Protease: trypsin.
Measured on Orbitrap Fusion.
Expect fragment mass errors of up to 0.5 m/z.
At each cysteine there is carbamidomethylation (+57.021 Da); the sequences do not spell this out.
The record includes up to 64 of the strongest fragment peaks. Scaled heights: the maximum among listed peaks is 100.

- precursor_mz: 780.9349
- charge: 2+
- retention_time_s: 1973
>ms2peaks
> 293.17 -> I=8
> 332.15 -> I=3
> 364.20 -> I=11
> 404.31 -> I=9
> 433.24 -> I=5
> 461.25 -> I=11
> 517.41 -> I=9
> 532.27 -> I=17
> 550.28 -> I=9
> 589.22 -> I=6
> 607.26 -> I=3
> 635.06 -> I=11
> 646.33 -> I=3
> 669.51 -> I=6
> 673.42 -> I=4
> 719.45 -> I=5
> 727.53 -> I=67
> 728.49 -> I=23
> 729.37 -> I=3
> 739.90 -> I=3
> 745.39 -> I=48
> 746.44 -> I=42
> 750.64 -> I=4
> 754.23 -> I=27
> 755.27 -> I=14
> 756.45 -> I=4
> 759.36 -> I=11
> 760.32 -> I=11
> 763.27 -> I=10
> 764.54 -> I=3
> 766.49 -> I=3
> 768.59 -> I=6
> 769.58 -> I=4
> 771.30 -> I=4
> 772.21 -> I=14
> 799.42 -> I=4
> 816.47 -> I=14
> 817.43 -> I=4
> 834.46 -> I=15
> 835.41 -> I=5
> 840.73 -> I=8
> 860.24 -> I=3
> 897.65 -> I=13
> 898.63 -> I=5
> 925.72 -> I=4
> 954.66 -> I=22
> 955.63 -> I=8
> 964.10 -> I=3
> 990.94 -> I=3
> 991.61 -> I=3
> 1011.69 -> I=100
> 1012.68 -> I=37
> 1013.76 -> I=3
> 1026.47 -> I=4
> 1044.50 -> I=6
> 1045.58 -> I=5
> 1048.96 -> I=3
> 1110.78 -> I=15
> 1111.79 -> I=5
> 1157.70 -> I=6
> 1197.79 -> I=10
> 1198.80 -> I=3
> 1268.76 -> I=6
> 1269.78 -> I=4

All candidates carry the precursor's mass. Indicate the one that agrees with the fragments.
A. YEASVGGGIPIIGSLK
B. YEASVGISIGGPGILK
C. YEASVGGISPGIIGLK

Best fit: A

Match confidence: near certain, 99%
Peak assignments:
1011.69	y11
727.53	y7
1012.68	y11 isotope
728.49	y7 isotope
954.66	y10
532.27	b5-H2O
834.46	b9
1110.78	y12
816.47	b9-H2O
772.21	parent-H2O++
897.65	y9
635.06	y14++
364.20	b3
1197.79	y13
517.41	y5
550.28	b5
404.31	y4
840.73	y8
293.17	b2
955.63	y10 isotope
1268.76	y14
1157.70	b12
1044.50	b11
835.41	b9 isotope
898.63	y9 isotope
1111.79	y12 isotope
1045.58	b11 isotope
433.24	b4-H2O
817.43	b9-H2O isotope
1269.78	y14 isotope
1198.80	y13 isotope
646.33	b7-H2O
607.26	b6